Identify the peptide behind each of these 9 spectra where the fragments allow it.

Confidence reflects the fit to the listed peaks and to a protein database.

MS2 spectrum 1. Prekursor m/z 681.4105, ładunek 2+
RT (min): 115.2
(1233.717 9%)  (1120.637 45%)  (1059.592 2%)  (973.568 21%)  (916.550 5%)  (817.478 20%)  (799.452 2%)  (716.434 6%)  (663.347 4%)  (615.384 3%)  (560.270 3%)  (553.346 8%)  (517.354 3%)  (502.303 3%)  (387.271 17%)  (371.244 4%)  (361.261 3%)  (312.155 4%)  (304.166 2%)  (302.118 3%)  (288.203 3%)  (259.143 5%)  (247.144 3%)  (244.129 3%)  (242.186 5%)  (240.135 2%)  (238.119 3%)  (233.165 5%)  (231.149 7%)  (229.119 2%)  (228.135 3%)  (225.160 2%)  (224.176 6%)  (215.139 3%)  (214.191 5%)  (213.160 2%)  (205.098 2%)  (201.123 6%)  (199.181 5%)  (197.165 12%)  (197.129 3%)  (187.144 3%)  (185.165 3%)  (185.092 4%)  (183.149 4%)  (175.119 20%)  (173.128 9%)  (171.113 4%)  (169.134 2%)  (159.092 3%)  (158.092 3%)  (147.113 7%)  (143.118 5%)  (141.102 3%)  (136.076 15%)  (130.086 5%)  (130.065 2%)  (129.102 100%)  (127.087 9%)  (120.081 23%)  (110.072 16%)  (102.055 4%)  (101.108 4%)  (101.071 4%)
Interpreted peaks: y10 at 1120.637 | immonium F at 120.081 | y9 at 973.568 | y7 at 817.478 | y1 at 175.119 | y3 at 387.271 | y11 at 1233.717 | internal VT-CO at 173.128 | y6 at 716.434 | internal VT at 201.123 | b2-H2O at 224.176 | a2 at 214.191 | b2 at 242.186 | y8 at 916.550 | a1 at 101.108 | b3-H2O at 371.244 | internal IV-CO at 185.165 | internal TL at 215.139 | internal TL-H2O at 197.129 | y1-NH3 at 158.092 | y4 at 502.303 | internal TL-CO at 187.144 | a3 at 361.261 | y5 at 615.384 | internal FG at 205.098 | internal FGV at 304.166 | internal IV at 213.160 | internal LD at 229.119 | b2-NH3 at 225.160
Plausible peptides: {"KIFGVTTLDIVR": "confident"}

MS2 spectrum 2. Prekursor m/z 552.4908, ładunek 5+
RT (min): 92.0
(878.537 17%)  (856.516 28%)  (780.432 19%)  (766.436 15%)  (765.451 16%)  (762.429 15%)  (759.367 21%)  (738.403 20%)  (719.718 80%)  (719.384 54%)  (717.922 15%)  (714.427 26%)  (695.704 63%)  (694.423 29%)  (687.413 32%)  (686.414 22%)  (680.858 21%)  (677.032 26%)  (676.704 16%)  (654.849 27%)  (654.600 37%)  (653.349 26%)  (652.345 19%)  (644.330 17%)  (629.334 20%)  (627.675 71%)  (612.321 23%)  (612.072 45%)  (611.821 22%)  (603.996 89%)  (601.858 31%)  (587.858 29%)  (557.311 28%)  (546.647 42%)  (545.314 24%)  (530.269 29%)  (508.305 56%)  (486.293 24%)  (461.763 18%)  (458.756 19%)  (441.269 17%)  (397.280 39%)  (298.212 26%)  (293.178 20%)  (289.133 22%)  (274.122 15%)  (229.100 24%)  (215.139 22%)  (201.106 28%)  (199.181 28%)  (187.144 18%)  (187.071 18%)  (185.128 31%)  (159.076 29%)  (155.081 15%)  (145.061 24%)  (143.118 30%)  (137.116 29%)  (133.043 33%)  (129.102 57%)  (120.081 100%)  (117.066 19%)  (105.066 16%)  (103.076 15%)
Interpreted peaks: immonium F at 120.081 | y17 3+ at 603.996 | y21 3+ isotope at 719.718 | y18 3+ at 627.675 | y20 3+ at 695.704 | y14 3+ at 508.305 | y21 3+ at 719.384 | y15 3+ at 546.647 | immonium C(cam) at 133.043 | b2 at 145.061 | a2 at 117.066 | y8 2+ at 441.269 | y19 3+ at 676.704 | y13-NH3 2+ at 717.922
Plausible peptides: {"GSGLC(cam)KAGFAGDDAPRAVFPSIVGRPR": "probable"}

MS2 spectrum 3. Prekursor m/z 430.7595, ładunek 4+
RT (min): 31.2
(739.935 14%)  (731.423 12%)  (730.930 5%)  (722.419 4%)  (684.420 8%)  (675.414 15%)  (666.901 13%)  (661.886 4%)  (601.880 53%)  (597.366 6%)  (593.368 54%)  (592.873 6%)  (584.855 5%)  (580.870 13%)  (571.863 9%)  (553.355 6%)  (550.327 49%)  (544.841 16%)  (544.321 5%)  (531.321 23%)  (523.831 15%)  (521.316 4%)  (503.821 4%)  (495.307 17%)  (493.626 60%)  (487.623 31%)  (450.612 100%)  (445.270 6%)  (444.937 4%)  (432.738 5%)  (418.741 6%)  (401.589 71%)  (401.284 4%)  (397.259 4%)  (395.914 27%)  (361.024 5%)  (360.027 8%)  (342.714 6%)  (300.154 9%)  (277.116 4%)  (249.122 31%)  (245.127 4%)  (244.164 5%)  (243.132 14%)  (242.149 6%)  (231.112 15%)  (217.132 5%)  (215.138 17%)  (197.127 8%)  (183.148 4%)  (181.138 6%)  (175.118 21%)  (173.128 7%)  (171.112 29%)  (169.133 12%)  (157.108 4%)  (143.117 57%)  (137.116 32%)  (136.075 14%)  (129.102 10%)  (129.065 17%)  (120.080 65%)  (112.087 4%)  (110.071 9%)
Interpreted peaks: y11 3+ at 450.612 | y10 3+ at 401.589 | immonium F at 120.080 | y12 3+ at 493.626 | internal GL-CO at 143.117 | y10-NH3 2+ at 593.368 | y10 2+ at 601.880 | y14 3+ at 550.327 | internal Q(deam)F-CO at 249.122 | internal GL at 171.112 | y13 3+ at 531.321 | y1 at 175.118 | internal LQ(deam)-CO at 215.138 | y8-NH3 2+ at 495.307 | b2 at 129.065 | y9-NH3 2+ at 544.841 | y11 2+ at 675.414 | internal LQ(deam) at 243.132 | y12 2+ at 739.935 | y11-NH3 2+ at 666.901 | internal PV-CO at 169.133 | y12-NH3 2+ at 731.423 | immonium H at 110.071 | internal GLQ(deam) at 300.154 | internal PV at 197.127 | y9 2+ at 553.355 | b3 at 242.149 | internal FP-CO at 217.132 | y3 at 401.284 | internal FP at 245.127 | y1-H2O at 157.108 | y8 2+ at 503.821 | y6 2+ at 397.259 | internal Q(deam)F at 277.116 | immonium R-NH3 at 112.087
Plausible peptides: {"AGLQ(deam)FPVGRVHRLLR": "confident"}

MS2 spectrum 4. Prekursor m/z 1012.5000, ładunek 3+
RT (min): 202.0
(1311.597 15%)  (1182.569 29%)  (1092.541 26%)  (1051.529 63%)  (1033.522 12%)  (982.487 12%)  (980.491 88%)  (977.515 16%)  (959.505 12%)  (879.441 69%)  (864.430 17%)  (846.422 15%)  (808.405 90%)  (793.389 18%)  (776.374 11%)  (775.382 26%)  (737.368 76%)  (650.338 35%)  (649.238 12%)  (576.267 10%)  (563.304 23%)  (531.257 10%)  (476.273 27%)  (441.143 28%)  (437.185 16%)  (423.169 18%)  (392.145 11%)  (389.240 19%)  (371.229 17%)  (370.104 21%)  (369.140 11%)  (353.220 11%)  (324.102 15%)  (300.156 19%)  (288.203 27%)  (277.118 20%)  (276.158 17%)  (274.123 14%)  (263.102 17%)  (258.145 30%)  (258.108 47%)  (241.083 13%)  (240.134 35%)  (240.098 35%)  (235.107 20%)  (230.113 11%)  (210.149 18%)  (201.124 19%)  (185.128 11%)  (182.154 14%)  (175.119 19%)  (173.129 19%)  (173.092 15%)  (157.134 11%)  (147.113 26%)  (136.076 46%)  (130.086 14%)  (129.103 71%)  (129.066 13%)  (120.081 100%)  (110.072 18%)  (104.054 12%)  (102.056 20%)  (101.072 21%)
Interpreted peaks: immonium F at 120.081 | y8 at 808.405 | y10 at 980.491 | y7 at 737.368 | y1-H2O at 129.103 | y9 at 879.441 | y11 at 1051.529 | immonium Y at 136.076 | y6 at 650.338 | y2-H2O at 258.145 | y12 at 1182.569 | y4 at 476.273 | y1 at 147.113 | y5 at 563.304 | internal FE at 277.118 | internal DF-CO at 235.107 | immonium E at 102.056 | y3 at 389.240 | internal SL-CO at 173.129 | internal ALD at 300.156 | internal SL at 201.124 | internal C(cam)YV at 423.169 | y2 at 276.158 | b3 at 371.229 | internal DF at 263.102 | internal LC(cam)Y at 437.185 | internal C(cam)Y at 324.102 | internal AT at 173.092 | y1-NH3 at 130.086 | internal LC(cam) at 274.123 | immonium M at 104.054 | y11-H2O at 1033.522 | internal AL-CO at 157.134 | internal DFE at 392.145 | internal AAS at 230.113 | internal AL at 185.128 | b3-H2O at 353.220 | internal EKLC(cam) at 531.257
Plausible peptides: {"IKEKLC(cam)YVALDFENEMATAASSSSLEK as its M+1 isotope": "probable"}

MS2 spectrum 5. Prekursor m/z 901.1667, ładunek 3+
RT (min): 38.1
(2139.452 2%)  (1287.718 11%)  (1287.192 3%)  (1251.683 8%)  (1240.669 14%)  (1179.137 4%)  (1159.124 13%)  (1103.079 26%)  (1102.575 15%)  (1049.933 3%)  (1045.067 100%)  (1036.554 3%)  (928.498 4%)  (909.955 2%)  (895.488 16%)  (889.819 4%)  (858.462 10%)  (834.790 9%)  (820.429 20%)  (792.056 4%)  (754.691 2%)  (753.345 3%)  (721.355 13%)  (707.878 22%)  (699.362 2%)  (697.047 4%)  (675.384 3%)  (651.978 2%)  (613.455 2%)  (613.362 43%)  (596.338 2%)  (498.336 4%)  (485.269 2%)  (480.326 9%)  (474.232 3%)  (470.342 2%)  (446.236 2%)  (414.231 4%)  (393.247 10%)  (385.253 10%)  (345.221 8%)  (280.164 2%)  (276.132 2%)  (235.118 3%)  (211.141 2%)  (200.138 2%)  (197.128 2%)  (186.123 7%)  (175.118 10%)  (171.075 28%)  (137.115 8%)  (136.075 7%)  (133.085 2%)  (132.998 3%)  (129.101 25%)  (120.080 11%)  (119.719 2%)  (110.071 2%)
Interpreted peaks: y18 2+ at 1045.067 | b6 at 613.362 | y19 2+ isotope at 1103.079 | y12 2+ at 707.878 | parent-NH3 3+ at 895.488 | y19 2+ at 1102.575 | y20 2+ at 1159.124 | b3-H2O 2+ at 120.080 | b12 at 1287.718 | y1 at 175.118 | b4 at 385.253 | y23 3+ at 858.462 | y22 3+ at 834.790 | b5-H2O at 480.326 | y3 at 345.221 | y22 2+ at 1251.683 | internal GK at 186.123 | b21 2+ at 1179.137 | b5 at 498.336 | internal GKLD at 414.231 | y18-NH3 2+ at 1036.554 | y23 2+ at 1287.192 | internal PH at 235.118 | a5 at 470.342 | y12-NH3 2+ at 699.362 | b6-NH3 at 596.338 | b2 at 200.138 | immonium H at 110.071
Plausible peptides: {"KAGKLDPHLVLDQLRC(cam)NGVLEGIR": "probable"}

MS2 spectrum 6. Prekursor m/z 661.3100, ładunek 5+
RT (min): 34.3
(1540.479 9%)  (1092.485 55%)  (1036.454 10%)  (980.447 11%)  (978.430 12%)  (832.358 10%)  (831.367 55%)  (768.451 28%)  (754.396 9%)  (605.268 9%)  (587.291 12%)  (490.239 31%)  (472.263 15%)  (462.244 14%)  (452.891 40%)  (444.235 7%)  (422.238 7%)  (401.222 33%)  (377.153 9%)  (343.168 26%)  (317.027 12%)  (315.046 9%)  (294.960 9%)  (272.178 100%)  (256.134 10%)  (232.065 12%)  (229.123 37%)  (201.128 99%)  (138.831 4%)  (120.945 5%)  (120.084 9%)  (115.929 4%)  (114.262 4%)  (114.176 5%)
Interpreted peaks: y3 at 401.222 | y8 at 978.430 | immonium F at 120.084
Plausible peptides: {"M(ox)DGHLNRGFHQEVFLGKDLGGFDEDAEPR": "possible"}

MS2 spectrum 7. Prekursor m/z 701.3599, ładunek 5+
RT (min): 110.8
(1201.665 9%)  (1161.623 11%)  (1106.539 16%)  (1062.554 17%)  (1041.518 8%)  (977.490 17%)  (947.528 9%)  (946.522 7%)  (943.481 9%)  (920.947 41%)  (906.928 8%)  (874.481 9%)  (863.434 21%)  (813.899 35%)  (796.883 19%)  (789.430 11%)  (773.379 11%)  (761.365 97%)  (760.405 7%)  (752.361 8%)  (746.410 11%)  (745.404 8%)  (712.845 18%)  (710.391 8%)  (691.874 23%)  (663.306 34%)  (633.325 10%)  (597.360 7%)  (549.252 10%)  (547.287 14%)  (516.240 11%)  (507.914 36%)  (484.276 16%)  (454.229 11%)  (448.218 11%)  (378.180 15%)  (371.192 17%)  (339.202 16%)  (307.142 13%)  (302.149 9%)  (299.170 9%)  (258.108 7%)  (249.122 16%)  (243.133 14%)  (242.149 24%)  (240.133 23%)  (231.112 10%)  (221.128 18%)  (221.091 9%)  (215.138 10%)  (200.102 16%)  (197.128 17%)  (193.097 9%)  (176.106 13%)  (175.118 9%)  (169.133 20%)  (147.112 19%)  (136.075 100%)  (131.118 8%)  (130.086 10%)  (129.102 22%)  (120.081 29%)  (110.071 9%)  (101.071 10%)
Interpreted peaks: immonium Y at 136.075 | y13 2+ at 761.365 | y13 3+ at 507.914 | y11 2+ at 663.306 | immonium F at 120.081 | internal QI at 242.149 | y1-H2O at 129.102 | internal PV-CO at 169.133 | y14 2+ at 796.883 | y1 at 147.112 | y12 2+ at 712.845 | a2 at 221.128 | internal PV at 197.128 | y20 2+ at 1106.539 | internal AQ at 200.102 | b2 at 249.122 | y3 at 378.180 | b5 at 547.287 | y2 at 307.142 | b4 at 448.218 | y9 2+ at 549.252 | b2-H2O at 231.112 | immonium Q at 101.071 | y1-NH3 at 130.086 | internal AQV at 299.170 | internal GY-CO at 193.097 | immonium H at 110.071 | b3-H2O at 302.149 | b17 2+ at 874.481 | internal GY at 221.091 | y16 2+ at 906.928 | b13 2+ at 710.391 | y13-H2O 2+ at 752.361
Plausible peptides: {"FTAQVIILNHPGQISAGYAPVLDC(cam)HTAHIAC(cam)K": "probable"}

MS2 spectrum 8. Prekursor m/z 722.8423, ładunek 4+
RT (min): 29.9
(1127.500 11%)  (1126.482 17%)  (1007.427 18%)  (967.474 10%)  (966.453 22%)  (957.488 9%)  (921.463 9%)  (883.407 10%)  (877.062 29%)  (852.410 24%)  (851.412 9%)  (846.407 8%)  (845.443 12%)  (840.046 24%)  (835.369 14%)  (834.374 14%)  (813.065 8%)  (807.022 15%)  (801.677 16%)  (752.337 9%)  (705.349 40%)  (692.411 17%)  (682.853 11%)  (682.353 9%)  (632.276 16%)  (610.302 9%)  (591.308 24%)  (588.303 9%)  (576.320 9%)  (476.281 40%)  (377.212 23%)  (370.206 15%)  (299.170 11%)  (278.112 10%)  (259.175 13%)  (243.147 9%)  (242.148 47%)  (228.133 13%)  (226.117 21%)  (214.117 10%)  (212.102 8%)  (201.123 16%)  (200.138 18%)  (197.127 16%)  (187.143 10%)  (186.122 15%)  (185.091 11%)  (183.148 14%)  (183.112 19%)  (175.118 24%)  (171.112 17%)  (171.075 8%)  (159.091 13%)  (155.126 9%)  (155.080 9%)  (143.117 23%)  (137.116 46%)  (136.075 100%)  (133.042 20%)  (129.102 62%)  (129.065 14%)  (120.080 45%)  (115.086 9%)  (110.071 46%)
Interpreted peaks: immonium Y at 136.075 | b3 at 242.148 | immonium H at 110.071 | immonium F at 120.080 | y6 at 705.349 | y4 at 476.281 | y5 at 591.308 | y7 at 852.410 | y1 at 175.118 | y19 3+ at 840.046 | internal GL-CO at 143.117 | y3 at 377.212 | y8 at 966.453 | immonium C(cam) at 133.042 | internal VT-H2O at 183.112 | y15 2+ at 1007.427 | internal QV-CO at 200.138 | y9 at 1126.482 | internal GL at 171.112 | internal VT at 201.123 | y10 2+ at 632.276 | b4 at 370.206 | y18 3+ at 807.022 | b2 at 129.065 | y13 2+ at 834.374 | immonium W at 159.091 | internal QV at 228.133 | internal GLQ at 299.170 | internal YN at 278.112
Plausible peptides: {"AGLQVYNKC(cam)WKFEHC(cam)NFNDVTTR as its M+1 isotope": "probable"}

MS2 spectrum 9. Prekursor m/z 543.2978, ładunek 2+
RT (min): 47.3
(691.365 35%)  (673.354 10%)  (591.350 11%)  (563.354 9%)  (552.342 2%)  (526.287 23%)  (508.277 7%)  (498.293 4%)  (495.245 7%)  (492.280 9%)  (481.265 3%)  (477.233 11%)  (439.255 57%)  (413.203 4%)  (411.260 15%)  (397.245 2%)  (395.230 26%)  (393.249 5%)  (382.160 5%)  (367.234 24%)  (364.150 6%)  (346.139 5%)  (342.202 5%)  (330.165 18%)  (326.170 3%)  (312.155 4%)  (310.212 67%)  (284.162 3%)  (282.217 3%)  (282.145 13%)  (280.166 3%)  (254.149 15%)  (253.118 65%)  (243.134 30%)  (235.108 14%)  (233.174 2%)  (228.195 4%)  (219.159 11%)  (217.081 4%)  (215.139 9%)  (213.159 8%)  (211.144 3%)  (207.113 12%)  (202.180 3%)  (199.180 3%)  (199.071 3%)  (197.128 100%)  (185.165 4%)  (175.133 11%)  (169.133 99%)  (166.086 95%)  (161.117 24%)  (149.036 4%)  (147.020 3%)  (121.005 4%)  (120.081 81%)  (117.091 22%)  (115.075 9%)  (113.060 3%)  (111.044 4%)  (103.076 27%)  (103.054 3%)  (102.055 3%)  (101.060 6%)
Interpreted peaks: y1 at 166.086 | immonium F at 120.081 | internal LPV at 310.212 | y2 at 253.118 | internal PVLE at 439.255 | y6 at 691.365 | b4 at 395.230 | a4 at 367.234 | internal PVLES at 526.287 | internal LES at 330.165 | a3 at 254.149 | y2-H2O at 235.108 | b3 at 282.145 | b6 at 591.350 | y4-H2O at 477.233 | y6-H2O at 673.354 | b5 at 492.280 | a6 at 563.354 | y4 at 495.245 | y3-H2O at 364.150 | internal VLE at 342.202 | y3 at 382.160 | internal LES-H2O at 312.155 | immonium E at 102.055
Plausible peptides: {"(pyro)-QGLLPVLESF": "confident"}

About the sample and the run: The sample was prepared from Homo sapiens. Peptides were fragmented with HCD.